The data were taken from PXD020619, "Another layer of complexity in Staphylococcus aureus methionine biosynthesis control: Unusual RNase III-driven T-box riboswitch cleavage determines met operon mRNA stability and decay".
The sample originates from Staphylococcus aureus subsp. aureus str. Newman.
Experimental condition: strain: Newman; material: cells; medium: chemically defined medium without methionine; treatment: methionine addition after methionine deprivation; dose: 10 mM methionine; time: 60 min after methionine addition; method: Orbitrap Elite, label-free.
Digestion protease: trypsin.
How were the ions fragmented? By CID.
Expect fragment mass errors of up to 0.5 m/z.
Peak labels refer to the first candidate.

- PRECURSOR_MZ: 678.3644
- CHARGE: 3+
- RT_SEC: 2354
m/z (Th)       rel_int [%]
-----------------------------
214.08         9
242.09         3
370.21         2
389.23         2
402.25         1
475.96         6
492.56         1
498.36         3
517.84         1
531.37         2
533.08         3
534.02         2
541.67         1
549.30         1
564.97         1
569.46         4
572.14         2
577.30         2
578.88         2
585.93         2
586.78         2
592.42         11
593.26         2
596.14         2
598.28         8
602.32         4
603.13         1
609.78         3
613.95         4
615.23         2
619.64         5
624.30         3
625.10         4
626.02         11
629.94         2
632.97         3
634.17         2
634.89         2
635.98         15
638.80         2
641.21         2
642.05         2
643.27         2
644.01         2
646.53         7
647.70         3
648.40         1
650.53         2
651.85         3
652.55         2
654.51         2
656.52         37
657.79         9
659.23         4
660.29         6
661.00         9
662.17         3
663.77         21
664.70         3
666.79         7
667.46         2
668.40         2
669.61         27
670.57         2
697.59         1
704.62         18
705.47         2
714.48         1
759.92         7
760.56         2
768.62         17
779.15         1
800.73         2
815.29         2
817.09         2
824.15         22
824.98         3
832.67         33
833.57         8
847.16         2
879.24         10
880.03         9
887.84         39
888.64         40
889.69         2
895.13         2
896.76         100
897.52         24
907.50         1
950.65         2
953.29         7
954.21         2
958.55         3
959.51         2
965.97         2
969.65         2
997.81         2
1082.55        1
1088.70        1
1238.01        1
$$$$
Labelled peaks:
a2: 214.08
b2: 242.09
b4: 498.36
y4: 531.37
y15+++ or a5: 598.28
y16+++: 635.98
y12++: 704.62
y13++: 768.62
y14++: 832.67
y15-H2O++ or y15-NH3++: 887.84
y15++: 896.76
y16++: 953.29
Assignment: [Carbamidomethyl]-ALQQQGLTADKYKENLR (very likely, 85%); else something unlisted (long shot, 15%)
Monoisotopic mass: 2032.0702 Da
Mass error: +0.6 ppm
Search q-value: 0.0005
Source protein: Foldase protein PrsA (prsA, A6QI23)
Organism: Staphylococcus aureus
Precursor neutral mass: 2032.071 Da
Residues the ladder does not order: G6-K13, E14-R17